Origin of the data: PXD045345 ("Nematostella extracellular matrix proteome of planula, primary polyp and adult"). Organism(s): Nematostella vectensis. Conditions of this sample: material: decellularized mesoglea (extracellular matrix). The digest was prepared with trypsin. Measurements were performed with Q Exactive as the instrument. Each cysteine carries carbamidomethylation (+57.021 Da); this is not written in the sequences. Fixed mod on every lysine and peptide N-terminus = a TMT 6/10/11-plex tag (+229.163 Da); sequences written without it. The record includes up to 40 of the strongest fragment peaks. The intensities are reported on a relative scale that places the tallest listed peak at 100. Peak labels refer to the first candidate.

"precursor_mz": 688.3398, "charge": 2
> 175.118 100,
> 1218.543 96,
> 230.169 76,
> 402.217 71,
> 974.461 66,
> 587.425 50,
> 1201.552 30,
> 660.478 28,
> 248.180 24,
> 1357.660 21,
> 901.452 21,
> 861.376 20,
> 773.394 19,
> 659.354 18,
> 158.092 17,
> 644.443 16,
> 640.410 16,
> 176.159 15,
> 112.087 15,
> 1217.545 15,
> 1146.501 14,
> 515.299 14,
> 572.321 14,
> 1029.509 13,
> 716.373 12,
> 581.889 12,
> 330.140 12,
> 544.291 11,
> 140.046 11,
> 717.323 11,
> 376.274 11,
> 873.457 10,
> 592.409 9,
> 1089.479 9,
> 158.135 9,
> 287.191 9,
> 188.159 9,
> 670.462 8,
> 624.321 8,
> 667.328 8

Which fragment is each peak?
y1+ +R (175.118); y7+ (717.323); y9+ +GS (861.376); y10+ +L (974.461); y11+ +D (1089.479); b1+ +G (287.191); b2+ +D (402.217); b3+ +L (515.299); b4+ +G (572.321); b5+ +S (659.354); b6+ +G (716.373); b7+ +G (773.394); b8+ +Q (901.452); b9+ +Q (1029.509); b11+ +GD (1201.552); y1-NH3+ (158.092); y3-NH3+ (330.140); a8+ (873.457); immonium R-NH3 (112.087); tag ion (230.169)

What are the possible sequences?
- GDLGSGGQQGDR - secure, 99%

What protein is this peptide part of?
Collagen IV NC1 domain-containing protein (NEMVEDRAFT_v1g221793, A7T3G2), residues 366 to 377; it is shared, with other genes numbering 1.